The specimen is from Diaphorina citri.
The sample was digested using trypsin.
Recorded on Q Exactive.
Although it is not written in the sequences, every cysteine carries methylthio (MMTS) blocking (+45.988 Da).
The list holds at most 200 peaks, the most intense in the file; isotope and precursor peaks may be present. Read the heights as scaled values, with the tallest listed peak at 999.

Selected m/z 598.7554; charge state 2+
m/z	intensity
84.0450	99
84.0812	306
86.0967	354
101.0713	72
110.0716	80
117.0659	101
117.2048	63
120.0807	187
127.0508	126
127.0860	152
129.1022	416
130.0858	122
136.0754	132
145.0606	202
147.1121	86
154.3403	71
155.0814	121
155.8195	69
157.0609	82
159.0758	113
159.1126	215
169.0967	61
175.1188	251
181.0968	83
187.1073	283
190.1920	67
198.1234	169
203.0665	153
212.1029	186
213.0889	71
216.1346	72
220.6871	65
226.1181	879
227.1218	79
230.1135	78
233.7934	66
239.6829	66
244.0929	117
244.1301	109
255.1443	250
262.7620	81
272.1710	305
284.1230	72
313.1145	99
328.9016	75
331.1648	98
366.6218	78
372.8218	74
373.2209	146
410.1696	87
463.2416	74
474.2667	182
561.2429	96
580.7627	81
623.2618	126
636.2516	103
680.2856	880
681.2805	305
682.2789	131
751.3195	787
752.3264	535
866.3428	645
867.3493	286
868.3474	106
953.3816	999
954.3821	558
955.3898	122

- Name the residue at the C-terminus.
  It is arginine (R).

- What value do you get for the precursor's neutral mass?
  First m/z − 1.00728, then × 2: 1195.496 Da.

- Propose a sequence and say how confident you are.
  GSVSDAGCTTPR
Match confidence: firm

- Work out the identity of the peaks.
  117.07 a2 | 127.05 b2-H2O | 145.06 b2 | 159.11 internal SV-CO | 169.10 internal SV-H2O | 175.12 y1 | 187.11 internal SV | 203.07 internal SD | 216.13 a3 | 226.12 b3-H2O | 227.12 b3-H2O 13C | 244.09 internal DAG | 244.13 b3 | 255.14 y2-NH3 | 272.17 y2 | 331.16 b4 | 373.22 y3 | 474.27 y4 | 561.24 y11-H2O^2 | 623.26 y5 | 680.29 y6 | 751.32 y7 | 752.33 y7 13C | 866.34 y8 | 867.35 y8 13C | 868.35 y8 13C2 | 953.38 y9 | 954.38 y9 13C | 955.39 y9 13C2

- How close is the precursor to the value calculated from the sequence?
  Error in ppm: +0.1 (calculated m/z 598.7554).